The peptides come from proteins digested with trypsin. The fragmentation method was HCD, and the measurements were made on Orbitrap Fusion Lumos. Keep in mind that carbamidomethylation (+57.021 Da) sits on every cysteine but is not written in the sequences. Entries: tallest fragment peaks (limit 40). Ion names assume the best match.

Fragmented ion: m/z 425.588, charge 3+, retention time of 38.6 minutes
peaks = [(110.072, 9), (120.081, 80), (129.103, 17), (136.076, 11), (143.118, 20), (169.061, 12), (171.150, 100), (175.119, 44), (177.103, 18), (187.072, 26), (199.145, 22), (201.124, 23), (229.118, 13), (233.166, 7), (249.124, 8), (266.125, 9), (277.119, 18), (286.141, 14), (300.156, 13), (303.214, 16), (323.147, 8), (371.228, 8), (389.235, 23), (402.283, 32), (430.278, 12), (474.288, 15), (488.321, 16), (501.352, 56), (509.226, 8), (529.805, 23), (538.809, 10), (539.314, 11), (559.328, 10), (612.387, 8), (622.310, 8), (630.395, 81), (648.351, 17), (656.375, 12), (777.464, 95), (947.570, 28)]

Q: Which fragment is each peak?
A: 175.119 [y(1)], 303.214 [y(2)], 402.283 [y(3)], 501.352 [y(4)], 630.395 [y(5)], 777.464 [y(6)], 389.235 [y(6)(2+)], 947.570 [y(8)], 474.288 [y(8)(2+)], 538.809 [y(9)(2+)], 199.145 [b(2)], 612.387 [y(5)-H2O], 529.805 [y(9)-H2O(2+)], 171.150 [a(2)], 169.061 [internal-EG-H2O], 187.072 [internal-EG], 201.124 [internal-VE-CO], 229.118 [internal-VE], 249.124 [internal-FE-CO], 277.119 [internal-FE], 286.141 [internal-VEG], 300.156 [internal-EGL], 120.081 [Imm-F], 539.314 [y(9)(2+) M+1]

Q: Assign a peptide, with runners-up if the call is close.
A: VVEGLFEVVKR, probability 99%